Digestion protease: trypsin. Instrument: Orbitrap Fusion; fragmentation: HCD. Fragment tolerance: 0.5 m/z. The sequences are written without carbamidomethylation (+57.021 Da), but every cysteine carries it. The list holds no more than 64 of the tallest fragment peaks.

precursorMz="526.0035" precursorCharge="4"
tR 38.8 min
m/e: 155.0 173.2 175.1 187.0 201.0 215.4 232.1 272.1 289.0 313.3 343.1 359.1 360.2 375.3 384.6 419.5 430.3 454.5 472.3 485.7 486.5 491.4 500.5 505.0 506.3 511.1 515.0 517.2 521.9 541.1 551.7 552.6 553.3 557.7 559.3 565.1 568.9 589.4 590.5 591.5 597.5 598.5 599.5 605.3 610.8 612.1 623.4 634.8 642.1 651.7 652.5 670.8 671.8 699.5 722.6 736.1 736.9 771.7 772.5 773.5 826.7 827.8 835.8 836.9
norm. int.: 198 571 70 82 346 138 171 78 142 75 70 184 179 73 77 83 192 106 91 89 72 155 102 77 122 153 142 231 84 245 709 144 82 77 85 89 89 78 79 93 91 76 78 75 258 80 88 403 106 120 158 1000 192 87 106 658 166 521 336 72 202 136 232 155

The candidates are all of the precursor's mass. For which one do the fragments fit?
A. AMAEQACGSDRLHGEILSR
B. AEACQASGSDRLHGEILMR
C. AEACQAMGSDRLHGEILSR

Option C, AEACQAMGSDRLHGEILSR. Matched fragment ions of the b and y series: 8 for A, 15 for B and 17 for C.

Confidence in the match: 99%
Peaks accounted for:
173.2  a2
175.1  y1
201.0  b2
272.1  b3
375.3  y3
541.1  y9^2+
599.5  y5-H2O
610.8  y16^3+
634.8  y17^3+
642.1  y11^2+
670.8  y12^2+
736.1  y13^2+
771.7  y14^2+
835.8  y15^2+